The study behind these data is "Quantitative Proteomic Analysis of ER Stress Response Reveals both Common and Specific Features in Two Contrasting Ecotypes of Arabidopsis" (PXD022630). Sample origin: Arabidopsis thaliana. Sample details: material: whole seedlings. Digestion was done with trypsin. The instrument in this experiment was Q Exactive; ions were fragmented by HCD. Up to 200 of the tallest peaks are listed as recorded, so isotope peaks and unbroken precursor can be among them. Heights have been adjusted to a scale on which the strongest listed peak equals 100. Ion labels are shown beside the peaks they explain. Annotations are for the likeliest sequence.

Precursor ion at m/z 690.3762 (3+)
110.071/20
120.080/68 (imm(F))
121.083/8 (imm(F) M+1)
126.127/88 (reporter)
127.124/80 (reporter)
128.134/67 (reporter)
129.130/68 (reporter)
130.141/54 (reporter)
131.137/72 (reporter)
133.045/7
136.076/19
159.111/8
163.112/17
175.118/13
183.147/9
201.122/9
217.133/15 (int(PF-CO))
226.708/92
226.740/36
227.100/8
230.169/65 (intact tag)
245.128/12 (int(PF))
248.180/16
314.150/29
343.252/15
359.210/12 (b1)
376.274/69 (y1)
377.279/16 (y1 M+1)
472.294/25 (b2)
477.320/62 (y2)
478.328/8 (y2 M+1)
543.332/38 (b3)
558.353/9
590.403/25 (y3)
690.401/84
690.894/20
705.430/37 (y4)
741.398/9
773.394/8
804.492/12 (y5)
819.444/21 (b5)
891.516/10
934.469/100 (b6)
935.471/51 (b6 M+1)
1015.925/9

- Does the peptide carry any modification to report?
  Yes. Modification list: a TMT 6/10/11-plex tag on the N-terminus and a TMT 6/10/11-plex tag on K14.

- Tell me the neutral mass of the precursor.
  The m/z less the proton mass (1.00728), all multiplied by 3, is 2068.107 Da.

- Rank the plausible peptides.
  (tmt)-EIAFEDPFSVDITK(tmt)
Match confidence: firm

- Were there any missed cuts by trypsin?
  No site was missed.

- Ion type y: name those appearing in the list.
  y1, y2, y3, y4 and y5.